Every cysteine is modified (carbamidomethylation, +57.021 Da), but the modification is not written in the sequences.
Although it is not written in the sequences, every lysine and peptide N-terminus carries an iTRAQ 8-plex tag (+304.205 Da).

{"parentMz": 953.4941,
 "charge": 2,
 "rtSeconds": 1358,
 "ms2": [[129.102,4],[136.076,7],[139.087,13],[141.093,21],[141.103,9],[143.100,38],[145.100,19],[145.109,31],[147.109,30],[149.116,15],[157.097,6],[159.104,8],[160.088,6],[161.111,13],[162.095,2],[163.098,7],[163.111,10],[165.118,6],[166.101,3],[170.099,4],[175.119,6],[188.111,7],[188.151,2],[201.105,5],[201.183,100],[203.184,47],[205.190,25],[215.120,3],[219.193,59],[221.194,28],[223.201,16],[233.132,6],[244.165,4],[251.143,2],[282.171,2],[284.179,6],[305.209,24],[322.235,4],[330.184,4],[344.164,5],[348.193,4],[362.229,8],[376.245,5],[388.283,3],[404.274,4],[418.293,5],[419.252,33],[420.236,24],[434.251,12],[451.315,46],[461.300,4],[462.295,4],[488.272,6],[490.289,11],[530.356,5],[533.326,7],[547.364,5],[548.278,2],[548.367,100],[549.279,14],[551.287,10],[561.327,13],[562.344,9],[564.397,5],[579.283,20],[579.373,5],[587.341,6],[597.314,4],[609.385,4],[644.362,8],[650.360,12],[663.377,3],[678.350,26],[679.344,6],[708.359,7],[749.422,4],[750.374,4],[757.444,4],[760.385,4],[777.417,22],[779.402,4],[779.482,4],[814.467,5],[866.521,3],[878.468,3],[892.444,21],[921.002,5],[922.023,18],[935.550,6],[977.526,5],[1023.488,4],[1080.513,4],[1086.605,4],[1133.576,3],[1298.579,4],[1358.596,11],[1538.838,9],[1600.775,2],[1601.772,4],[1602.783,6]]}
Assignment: NCVVDMGYDPK, probability 90%
Modified residues: only the fixed ones; Molecular formula: C68[13C]14H132N20[15N]2O25S2; Theoretical neutral mass: 1904.9586 Da; Explained intensity: 29%; Backbone bonds with an ion: 9 of 10; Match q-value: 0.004; Protein: Water-soluble carotenoid protein (MAE_18910, B0JWN3); Order taken from the database: Y8-D9
Peak assignments:
* 548.37 = y2
* 451.32 = y1
* 419.25 = b1
* 678.35 = b3
* 305.21 = whole tag
* 777.42 = b4
* 892.44 = b5
* 579.28 = b2
* 650.36 = a3
* 1358.60 = b9
* 551.29 = a2
* 136.08 = immonium Y
* 530.36 = y2-H2O
* 760.39 = b4-NH3
* 1080.51 = b7
* 749.42 = a4
* 1023.49 = b6

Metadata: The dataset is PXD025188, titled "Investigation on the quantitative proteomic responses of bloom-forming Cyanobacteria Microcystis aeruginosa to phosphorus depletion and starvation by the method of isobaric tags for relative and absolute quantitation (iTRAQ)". Species sampled: Microcystis aeruginosa. Sample conditions: strain: FACHB-905; material: cells; medium: BG-11 with varied phosphorus; time: 7 days; mixed conditions: phosphorus 5.4 mg/L (2 replicates), 0.054 mg/L (3 replicates), 0 mg/L (3 replicates); fraction: SCX fraction 6. Digest: trypsin. Tandem mass spectra were obtained on Q Exactive HF by means of HCD fragmentation.